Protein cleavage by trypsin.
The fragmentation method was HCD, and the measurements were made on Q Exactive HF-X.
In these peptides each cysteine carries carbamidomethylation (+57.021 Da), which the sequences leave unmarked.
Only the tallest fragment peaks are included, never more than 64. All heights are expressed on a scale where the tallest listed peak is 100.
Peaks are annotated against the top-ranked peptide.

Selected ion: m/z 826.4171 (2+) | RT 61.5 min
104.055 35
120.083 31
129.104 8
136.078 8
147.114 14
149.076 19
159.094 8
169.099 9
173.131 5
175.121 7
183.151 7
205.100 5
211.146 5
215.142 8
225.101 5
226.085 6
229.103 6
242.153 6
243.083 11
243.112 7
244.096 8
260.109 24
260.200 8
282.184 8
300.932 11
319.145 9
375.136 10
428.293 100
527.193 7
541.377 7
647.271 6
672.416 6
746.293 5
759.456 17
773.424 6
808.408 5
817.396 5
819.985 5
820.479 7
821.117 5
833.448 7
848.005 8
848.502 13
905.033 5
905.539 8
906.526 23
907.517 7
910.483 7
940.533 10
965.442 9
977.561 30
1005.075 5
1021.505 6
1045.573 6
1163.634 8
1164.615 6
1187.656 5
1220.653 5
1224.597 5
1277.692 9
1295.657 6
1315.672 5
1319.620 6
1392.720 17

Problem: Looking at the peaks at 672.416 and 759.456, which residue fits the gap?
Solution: Difference 87.040, in line with serine (S) (residue mass 87.032).

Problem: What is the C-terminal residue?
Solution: Lysine [K].

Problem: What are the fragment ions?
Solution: 147.114: y1, 260.200: y2, 428.293: y4, 541.377: y5, 672.416: y6, 759.456: y7, 906.526: y8, 977.561: y9, 1163.634: y10, 1220.653: y11, 1277.692: y12, 1392.720: y13, 260.109: b2, 375.136: b3, 746.293: b7, 129.104: y1-H2O, 243.083: b2-NH3, 817.396: p-H2O++, 169.099: internal PA, 183.151: internal IP-CO, 211.146: internal IP, 244.096: internal QN[Deamidated], 282.184: internal IPA, 104.055: M immonium, 120.083: F immonium, 159.094: W immonium

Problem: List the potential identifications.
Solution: MQN[Deamidated]GGWAFSMIPAIK - high, 99%

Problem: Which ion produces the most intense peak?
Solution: Identity of m/z 428.293: y4 - the last 4 residues (PAIK), charge 1+.

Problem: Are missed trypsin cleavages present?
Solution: No site was missed.

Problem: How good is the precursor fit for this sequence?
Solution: Calculated m/z 826.4022 implies an error of +18.0 ppm.